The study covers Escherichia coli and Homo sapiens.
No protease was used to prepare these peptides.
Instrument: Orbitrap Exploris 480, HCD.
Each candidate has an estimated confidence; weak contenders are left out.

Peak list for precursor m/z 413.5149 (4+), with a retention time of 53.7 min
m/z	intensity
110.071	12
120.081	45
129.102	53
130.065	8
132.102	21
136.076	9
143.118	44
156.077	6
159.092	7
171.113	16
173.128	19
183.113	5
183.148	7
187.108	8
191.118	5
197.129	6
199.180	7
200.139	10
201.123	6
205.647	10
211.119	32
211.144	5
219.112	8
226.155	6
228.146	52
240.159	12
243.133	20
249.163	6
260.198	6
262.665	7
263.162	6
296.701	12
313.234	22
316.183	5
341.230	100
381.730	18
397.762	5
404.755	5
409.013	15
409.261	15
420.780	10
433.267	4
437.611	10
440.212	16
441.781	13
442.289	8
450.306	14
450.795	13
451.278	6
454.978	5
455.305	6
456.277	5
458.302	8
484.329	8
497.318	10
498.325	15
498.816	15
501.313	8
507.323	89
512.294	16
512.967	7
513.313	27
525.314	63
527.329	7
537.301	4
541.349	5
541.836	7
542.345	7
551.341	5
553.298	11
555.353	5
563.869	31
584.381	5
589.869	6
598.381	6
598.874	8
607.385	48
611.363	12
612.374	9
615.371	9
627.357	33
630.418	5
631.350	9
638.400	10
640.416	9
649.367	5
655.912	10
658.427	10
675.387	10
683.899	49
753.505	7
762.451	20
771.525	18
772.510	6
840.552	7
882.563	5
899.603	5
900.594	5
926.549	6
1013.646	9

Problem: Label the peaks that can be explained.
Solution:
132.10  y1 +L
658.43  y5
899.60  y7 +KL
450.31  y7²⁺
1013.65  y8 +N
507.32  y8²⁺
563.87  y9²⁺ +L
607.39  y10²⁺ +S
655.91  y11²⁺ +P
437.61  y11³⁺
228.15  b2 +AR
341.23  b3 +L
525.31  b5 +PS
263.16  b5²⁺
638.40  b6 +L
497.32  b9²⁺ +NKL
243.13  y2-H2O
640.42  y5-H2O
753.51  y6-H2O
498.33  y8-H2O²⁺
498.82  y8-NH3²⁺
555.35  y9-NH3²⁺
598.38  y10-H2O²⁺
598.87  y10-NH3²⁺
211.12  b2-NH3
313.23  a3
409.01  precursor-H2O⁴⁺
409.26  precursor-NH3⁴⁺
173.13  internal-SL-CO
183.11  internal-SL-H2O
183.15  internal-LP-CO
201.12  internal-SL
211.14  internal-LP
527.33  internal-RKLE

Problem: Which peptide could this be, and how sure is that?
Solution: ARLPSLNKLRKLEL, secure

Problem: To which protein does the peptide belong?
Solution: Acidic leucine-rich nuclear phosphoprotein 32 family member E (ANP32E, Q9BTT0, Homo sapiens), residues 58 to 71.

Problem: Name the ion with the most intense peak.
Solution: For m/z 341.230, the assignment is b3: the first 3 residues (ARL), charge 1+.